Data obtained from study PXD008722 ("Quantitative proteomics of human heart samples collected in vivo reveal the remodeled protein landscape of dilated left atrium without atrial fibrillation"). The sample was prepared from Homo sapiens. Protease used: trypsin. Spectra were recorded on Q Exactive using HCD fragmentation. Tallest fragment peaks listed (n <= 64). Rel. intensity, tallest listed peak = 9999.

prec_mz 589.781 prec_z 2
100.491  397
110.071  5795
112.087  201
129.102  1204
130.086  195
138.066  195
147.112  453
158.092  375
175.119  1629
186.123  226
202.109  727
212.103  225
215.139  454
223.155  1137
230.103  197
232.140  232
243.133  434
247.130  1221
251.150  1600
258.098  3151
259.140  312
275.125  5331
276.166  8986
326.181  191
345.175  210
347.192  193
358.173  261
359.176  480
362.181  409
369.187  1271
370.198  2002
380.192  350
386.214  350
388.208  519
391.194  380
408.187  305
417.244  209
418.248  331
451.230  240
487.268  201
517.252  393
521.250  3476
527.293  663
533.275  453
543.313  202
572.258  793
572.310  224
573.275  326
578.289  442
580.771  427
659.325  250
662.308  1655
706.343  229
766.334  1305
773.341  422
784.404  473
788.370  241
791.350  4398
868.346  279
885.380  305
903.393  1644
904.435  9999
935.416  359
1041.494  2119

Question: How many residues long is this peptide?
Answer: A total of 10 residues.

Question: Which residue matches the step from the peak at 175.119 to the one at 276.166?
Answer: The spacing of 101.047 matches threonine (T), whose residue mass is 101.048.

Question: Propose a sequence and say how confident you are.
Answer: HHLEAAEDTR - 0.99

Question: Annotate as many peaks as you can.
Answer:
m/z 175.119: y_1 +R
m/z 276.166: y_2 +T
m/z 391.194: y_3 +D
m/z 662.308: y_6 +AAE
m/z 791.350: y_7 +E
m/z 904.435: y_8 +L
m/z 1041.494: y_9 +H
m/z 521.250: y_9++
m/z 275.125: b_2 +HH
m/z 388.208: b_3 +L
m/z 517.252: b_4 +E
m/z 659.325: b_6 +AA
m/z 788.370: b_7 +E
m/z 903.393: b_8 +D
m/z 158.092: y_1-NH3
m/z 259.140: y_2-NH3
m/z 773.341: y_7-H2O
m/z 370.198: b_3-H2O
m/z 885.380: b_8-H2O
m/z 247.130: a_2
m/z 580.771: prec-H2O++
m/z 215.139: int(LE-CO)
m/z 223.155: int(HL-CO)
m/z 243.133: int(LE)
m/z 251.150: int(HL)
m/z 362.181: int(HLE-H2O)
m/z 380.192: int(HLE)
m/z 451.230: int(HLEA)
m/z 110.071: Imm-H
m/z 112.087: Imm-R-NH3

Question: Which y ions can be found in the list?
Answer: y1, y2, y3, y6, y7, y8 and y9.

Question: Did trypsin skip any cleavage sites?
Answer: Missed sites: 0.

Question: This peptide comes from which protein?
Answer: Cardiomyopathy-associated protein 5 (CMYA5, Q8N3K9), residues 2871 to 2880.